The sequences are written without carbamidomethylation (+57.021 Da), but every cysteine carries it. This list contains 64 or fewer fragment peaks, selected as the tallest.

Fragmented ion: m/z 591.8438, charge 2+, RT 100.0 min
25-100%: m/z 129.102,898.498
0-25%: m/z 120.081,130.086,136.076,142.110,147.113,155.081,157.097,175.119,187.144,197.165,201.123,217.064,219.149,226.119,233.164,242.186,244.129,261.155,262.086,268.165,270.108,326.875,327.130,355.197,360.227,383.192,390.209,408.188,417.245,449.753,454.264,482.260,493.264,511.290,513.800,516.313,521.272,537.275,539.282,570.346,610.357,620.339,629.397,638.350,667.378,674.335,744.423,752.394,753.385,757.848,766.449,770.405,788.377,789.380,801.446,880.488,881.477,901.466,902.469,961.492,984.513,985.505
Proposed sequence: [Carbamyl]-LKPGDLVGVNK
Assignment confidence: firm
PTMs: carbamylation on the N-terminus | Formula: C52H91N15O16 | Explained intensity: 70% | Protein's organism: Homo sapiens | Neutral mass: 1181.673 Da | Order not fixed by the main ion series: none
Assignments: 129.102 a1; 898.498 y9; 417.245 y4; 449.753 y9 2+; 261.155 y2; 383.192 internal-PGDL; 270.108 internal-PGD; 513.800 y10 2+; 482.260 internal-PGDLV; 268.165 b2-NH3; 801.446 y8; 516.313 y5; 629.397 y6; 539.282 internal-PGDLVG; 881.477 y9-NH3; 147.113 y1; 880.488 y9-H2O; 130.086 y1-NH3; 244.129 y2-NH3; 766.449 b7; 744.423 y7; 157.097 b1; 360.227 y3; 667.378 b6; 155.081 internal-PG

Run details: Organism(s): Homo sapiens. Sample details: run type: fraction series; strain: HEK293; material: cells; dose: 250 µg peptide; fraction: 06. Protein cleavage by trypsin. Fragmentation type: HCD.